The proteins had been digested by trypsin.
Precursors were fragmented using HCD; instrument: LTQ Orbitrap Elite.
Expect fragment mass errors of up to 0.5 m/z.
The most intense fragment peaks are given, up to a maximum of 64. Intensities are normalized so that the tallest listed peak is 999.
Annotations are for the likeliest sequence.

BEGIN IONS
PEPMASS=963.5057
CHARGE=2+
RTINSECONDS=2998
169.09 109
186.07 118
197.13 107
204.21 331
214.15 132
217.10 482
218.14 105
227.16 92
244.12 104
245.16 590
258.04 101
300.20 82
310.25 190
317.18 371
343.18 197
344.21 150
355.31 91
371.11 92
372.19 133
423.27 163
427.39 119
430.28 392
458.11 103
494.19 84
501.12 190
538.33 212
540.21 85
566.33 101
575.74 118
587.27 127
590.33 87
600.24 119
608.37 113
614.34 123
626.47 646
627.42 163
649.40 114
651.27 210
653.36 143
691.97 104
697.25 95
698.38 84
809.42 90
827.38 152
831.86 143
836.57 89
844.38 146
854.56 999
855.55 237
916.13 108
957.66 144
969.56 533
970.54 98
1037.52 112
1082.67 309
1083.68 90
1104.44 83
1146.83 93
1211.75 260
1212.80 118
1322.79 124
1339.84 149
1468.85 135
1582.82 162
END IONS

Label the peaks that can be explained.
y2 204.21
y3 317.18
y4 430.28
y6 626.47
y8 854.56
y9 969.56
y10 1082.67
y11 1211.75
y12 1339.84
y13 1468.85
y14 1582.82
b2 245.16
b3 344.21
b5 587.27
b7 844.38
y2-H2O 186.07
y3-NH3 300.20
y6-H2O 608.37
y8-H2O 836.57
b2-H2O 227.16
b7-NH3 827.38
a2 217.10
y6+i 627.42
y8+i 855.55
y9+i 970.54
y10+i 1083.68
y11+i 1212.80

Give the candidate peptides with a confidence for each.
MIVNEQEIDPMPVIIGK [very high, 99%]

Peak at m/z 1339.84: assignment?
Ion y12 is the peak at m/z 1339.84: the last 12 residues (QEIDPMPVIIGK), charge 1+.

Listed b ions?
b2, b3, b5 and b7.

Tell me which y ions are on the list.
y2, y3, y4, y6, y8, y9, y10, y11, y12, y13 and y14.